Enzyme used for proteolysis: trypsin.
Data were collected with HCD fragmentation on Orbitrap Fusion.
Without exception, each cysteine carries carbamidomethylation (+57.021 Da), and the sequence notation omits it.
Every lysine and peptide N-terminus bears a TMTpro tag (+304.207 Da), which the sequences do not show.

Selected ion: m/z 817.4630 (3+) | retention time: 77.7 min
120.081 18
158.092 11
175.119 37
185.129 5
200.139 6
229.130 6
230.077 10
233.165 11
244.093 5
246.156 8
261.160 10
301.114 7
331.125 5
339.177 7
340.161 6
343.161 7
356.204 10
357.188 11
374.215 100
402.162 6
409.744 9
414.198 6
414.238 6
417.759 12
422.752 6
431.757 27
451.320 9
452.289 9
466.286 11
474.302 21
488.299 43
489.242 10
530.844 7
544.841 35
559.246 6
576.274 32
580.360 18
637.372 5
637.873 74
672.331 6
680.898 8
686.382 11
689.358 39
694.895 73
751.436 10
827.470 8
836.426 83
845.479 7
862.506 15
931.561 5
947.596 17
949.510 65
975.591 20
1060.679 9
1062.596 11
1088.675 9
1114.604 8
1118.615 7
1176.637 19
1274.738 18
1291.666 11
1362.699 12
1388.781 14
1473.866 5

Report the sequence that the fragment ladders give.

The precursor sits at m/z 817.4630 with charge 3+, so the neutral mass is 2449.367 Da.

y ions, from the C-terminus, starting at water plus a proton (19.018):
y1 175.119: +156.101 = R
y2 246.156: +71.037 = A
y3 374.215: +128.059 = Q
y4 489.242: +115.027 = D
y5 576.274: +87.032 = S
y6 689.358: +113.084 = L/I
y7 836.426: +147.068 = F
y8 949.510: +113.084 = L/I
y9 1062.596: +113.086 = L/I
y10 1176.637: +114.041 = N
y11 1291.666: +115.029 = D
y12 1362.699: +71.033 = A
Gap from the last y ion to MH+: 1087.68 = unidentified residues

Reading the b ions from the N-terminus, with a proton (1.007) as the start:
b(n) 862.506: +861.499 = unidentified residues
b(n) 975.591: +113.085 = L/I
b(n) 1088.675: +113.084 = L/I
b(n) 1274.738: +186.063 = maybe W, or A + D, or E + G; order not shown
b(n) 1388.781: +114.043 = N

So far the sequence reads [861.499]LLADNLLFLSDQAR, with masses in place of the unread parts. L stands for leucine or isoleucine, which have the same mass.

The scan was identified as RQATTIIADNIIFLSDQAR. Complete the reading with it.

The gap of 861.499 is (+304.21)-RQATT, calculated 861.499.
The whole peptide comes to 2449.361 Da, against 2449.367 measured.

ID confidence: confident
Fragment matches: 175.119: y1, 246.156: y2, 374.215: y3, 489.242: y4, 576.274: y5, 689.358: y6, 836.426: y7, 949.510: y8, 1062.596: y9, 1176.637: y10, 1291.666: y11, 1362.699: y12, 862.506: b5, 431.757: b5^2, 975.591: b6, 488.299: b6^2, 1088.675: b7, 544.841: b7^2, 580.360: b8^2, 1274.738: b9, 637.873: b9^2, 1388.781: b10, 694.895: b10^2, 751.436: b11^2, 158.092: y1-NH3, 229.130: y2-NH3, 356.204: y3-H2O, 357.188: y3-NH3, 559.246: y5-NH3, 672.331: y6-NH3, 845.479: b5-NH3, 422.752: b5-H2O^2, 686.382: b10-NH3^2, 947.596: a6, 1060.679: a7, 185.129: IA internal, 230.077: DN internal, 233.165: IF-CO internal, 244.093: DQ internal, 261.160: IF internal, 301.114: ADN internal, 331.125: SDQ internal, 343.161: DNI internal, 402.162: SDQA internal, 414.198: IADN internal, 120.081: imm. F